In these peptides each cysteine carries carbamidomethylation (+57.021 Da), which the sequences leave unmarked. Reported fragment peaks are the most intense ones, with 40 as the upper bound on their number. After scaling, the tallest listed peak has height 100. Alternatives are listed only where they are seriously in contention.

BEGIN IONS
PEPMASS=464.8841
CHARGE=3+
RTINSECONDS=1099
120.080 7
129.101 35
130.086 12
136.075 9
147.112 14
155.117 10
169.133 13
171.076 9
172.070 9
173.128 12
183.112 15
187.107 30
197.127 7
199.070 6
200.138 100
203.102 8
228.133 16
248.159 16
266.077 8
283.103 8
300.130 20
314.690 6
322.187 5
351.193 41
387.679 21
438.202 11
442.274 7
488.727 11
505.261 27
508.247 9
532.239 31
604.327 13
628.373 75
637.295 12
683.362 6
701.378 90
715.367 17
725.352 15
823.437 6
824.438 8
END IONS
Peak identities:
  322.187 y2
  508.247 y4
  637.295 y5
  387.679 y6²⁺
  438.202 y7²⁺
  488.727 y8²⁺
  532.239 y9²⁺
  199.070 b2-H2O
  120.080 immonium F
Ranking:
#1 ESLSTTHEGEFR (90%)
Mods: none | Theoretical neutral mass: 1391.6317 Da | Bonds covered: 7 of 11 | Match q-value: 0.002 | Taxon: Caenorhabditis elegans | Observed mass: 1391.630 Da | Residues whose order the peaks leave open: E1-L3, G9-E10, F11-R12

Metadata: Species of origin: Caenorhabditis elegans. Conditions of this sample: material: embryos; treatment: heat stress (26 °C); extract: GFP-Trap immunoprecipitation. The protein sample was treated with trypsin for digestion. Spectra were recorded on Orbitrap Exploris 480 using HCD fragmentation.